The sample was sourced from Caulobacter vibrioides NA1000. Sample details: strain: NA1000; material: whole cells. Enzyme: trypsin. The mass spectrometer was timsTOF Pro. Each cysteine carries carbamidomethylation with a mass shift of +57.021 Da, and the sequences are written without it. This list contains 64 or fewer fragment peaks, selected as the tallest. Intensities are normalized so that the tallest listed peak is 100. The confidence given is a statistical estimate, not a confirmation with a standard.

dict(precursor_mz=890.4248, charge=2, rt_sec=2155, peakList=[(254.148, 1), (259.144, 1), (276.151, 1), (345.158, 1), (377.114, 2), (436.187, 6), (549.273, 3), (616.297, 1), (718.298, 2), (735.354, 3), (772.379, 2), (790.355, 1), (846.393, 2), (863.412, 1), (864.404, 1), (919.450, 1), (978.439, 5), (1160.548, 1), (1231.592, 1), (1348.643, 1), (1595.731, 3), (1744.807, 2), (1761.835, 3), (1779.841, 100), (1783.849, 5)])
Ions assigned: y2 +EK at 276.151; y3 +C at 436.187; y4 +L at 549.273; y5 +W at 735.354; y6 +Q at 863.412; y7 +D at 978.439; y10 +EKL at 1348.643; y12 +CS at 1595.731; b3 +ALC at 345.158; b10 at 1231.592; b10++ at 616.297; y6-NH3 at 846.393; parent at 1779.841
Best hit: ALCSEKLDQWLCEK
ID confidence: 99%
PTMs: only the fixed ones
Monoisotopic mass: 1778.8331 Da
Precursor error: +1.1 ppm
Matched intensity: 85%
Cleavages seen: 9 of 13
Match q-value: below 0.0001
Source protein: Alpha-lactalbumin (LALBA, P00711)
Residues: 128-141
Observed mass: 1778.835 Da
Stretches of unproven order: A1-L2, E5-L7, E13-K14